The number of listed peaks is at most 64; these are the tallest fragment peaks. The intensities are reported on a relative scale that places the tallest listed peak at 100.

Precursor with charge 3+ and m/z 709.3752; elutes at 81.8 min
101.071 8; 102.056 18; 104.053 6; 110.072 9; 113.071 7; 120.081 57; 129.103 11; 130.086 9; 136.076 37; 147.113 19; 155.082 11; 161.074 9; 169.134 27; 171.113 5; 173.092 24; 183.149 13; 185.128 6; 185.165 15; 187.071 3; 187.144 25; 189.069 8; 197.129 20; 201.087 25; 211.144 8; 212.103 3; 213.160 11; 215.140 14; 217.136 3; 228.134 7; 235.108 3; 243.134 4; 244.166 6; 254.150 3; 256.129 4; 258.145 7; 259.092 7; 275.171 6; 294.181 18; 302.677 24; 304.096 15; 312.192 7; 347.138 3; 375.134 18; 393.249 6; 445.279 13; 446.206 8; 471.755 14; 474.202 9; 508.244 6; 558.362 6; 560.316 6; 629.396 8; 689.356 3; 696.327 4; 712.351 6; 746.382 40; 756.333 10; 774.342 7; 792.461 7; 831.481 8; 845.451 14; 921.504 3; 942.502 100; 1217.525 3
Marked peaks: 102.056: E immonium | 104.053: M immonium | 161.074: a2 | 189.069: b2 | 254.150: internal PVG | 304.096: b3 | 347.138: a4 | 375.134: b4 | 471.755: y9 2+ | 560.316: y5 | 689.356: y6 | 746.382: y7 | 845.451: y8 | 942.502: y9
Match: GMDAIATGAPISVPVGENTLGR - 0.90
Calculated mass: 2125.0838 Da
Precursor error: +9.4 ppm
Intensity explained: 31%
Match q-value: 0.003
Residues whose order the peaks leave open: G1-M2, I5-V13, N18-R22

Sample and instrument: Peptides were generated by digestion with trypsin. MS2 spectra: HCD, acquired on Q Exactive HF.